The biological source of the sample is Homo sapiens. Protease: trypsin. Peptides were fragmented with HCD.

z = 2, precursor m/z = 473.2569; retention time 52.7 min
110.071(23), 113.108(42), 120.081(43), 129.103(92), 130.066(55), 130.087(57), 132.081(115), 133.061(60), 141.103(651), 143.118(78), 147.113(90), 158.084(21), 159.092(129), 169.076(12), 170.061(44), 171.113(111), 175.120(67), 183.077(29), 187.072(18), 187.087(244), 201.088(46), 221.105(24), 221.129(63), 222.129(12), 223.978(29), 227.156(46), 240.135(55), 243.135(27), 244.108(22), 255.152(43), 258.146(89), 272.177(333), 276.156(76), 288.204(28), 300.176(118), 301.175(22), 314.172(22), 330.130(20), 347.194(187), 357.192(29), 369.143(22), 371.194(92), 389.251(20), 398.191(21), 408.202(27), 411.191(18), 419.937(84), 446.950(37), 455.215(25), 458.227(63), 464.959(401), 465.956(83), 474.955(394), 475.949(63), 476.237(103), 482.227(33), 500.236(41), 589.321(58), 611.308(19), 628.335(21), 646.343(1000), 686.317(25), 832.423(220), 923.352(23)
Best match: LWGLEAQ[Deamidated]K [confident, 99%]
Chemical formula: C44H68N10O13
Precursor error: +2.7 ppm
Measured neutral mass: 944.499 Da
Stretches of unproven order: none
Fragment annotation: 646.343 is y6, 272.177 is a2, 832.423 is y7, 347.194 is y3, 159.092 is immonium W, 171.113 is internal GL, 476.237 is y4, 371.194 is internal GLEA, 129.103 is y1-H2O, 147.113 is y1, 258.146 is y2-H2O, 143.118 is internal GL-CO, 276.156 is y2, 458.227 is y4-H2O, 589.321 is y5, 130.087 is y1-NH3, 201.088 is internal EA, 357.192 is b3, 183.077 is internal EA-H2O, 243.135 is internal LE, 408.202 is y7-NH3(2+), 244.108 is internal WG, 314.172 is internal LEA, 628.335 is y6-H2O, 330.130 is internal EAQ[Deamidated]